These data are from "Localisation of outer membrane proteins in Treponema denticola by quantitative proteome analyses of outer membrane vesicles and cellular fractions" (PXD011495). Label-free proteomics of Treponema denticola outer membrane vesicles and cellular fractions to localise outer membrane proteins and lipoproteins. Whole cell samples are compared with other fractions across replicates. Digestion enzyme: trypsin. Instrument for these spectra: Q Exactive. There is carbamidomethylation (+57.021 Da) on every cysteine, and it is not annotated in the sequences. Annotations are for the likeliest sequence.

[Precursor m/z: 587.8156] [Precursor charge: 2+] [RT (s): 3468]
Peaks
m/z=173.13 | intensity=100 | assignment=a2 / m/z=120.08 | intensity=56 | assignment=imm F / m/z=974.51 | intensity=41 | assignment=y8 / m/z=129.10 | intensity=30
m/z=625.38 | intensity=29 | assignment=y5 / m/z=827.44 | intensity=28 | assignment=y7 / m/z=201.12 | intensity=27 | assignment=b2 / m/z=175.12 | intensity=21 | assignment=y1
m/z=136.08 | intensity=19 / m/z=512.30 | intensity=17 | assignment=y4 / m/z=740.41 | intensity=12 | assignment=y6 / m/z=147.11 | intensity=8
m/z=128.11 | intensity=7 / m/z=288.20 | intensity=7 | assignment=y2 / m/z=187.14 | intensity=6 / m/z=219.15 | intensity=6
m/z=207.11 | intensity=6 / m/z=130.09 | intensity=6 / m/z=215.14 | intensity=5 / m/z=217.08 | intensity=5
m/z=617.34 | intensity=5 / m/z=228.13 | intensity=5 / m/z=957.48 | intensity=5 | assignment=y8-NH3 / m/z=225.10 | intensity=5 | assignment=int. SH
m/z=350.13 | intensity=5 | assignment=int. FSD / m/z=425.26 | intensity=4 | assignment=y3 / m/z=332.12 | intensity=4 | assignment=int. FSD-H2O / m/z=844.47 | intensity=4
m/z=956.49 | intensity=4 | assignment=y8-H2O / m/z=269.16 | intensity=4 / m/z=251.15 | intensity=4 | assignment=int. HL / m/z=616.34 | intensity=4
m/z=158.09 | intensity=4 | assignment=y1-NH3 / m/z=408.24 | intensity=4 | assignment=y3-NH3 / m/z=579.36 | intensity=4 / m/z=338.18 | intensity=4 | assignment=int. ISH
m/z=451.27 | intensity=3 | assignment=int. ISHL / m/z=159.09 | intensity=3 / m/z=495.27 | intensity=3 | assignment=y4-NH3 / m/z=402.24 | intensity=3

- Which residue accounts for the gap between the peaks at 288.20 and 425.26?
  Observed 137.06, residue mass 137.06, matched to histidine (H).

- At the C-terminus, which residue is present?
  R, arginine.

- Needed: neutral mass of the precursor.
  (m/z − 1.00728) × 2 = 1173.617 Da.

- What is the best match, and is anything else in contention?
  1) TVFSDISHLR | 99%

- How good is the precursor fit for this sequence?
  Calculated m/z: 587.8144; error: +2.1 ppm.